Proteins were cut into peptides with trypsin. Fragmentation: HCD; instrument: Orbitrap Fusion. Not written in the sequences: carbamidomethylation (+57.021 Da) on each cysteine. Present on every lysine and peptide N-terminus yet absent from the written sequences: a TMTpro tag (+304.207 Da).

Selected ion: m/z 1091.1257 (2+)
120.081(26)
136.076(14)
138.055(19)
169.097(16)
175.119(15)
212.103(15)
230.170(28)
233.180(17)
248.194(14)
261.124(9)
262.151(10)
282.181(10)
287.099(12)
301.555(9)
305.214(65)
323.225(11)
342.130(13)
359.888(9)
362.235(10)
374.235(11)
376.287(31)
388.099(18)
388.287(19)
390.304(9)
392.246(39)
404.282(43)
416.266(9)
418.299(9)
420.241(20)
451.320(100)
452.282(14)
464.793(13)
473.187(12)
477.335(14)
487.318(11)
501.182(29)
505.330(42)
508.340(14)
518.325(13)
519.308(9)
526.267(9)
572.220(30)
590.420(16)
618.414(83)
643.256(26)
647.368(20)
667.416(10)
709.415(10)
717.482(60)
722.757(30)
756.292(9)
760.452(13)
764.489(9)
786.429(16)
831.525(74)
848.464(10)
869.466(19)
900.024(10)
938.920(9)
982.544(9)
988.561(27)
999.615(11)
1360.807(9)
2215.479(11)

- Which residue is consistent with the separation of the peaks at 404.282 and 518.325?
  It works out to 114.043, which fits asparagine (N) (residue mass 114.043).

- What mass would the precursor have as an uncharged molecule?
  It is 2180.237 Da, since (m/z − 1.00728) × 2 gives that value.

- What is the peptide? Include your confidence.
  VNELLDLVASNNSGK
Conf.: secure, 99%

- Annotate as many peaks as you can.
  451.320 -> y1, 305.214 -> whole tag, 404.282 -> b1, 376.287 -> a1, 988.561 -> b6, 647.368 -> b3, 508.340 -> y2, 518.325 -> b2, 760.452 -> b4, 709.415 -> y4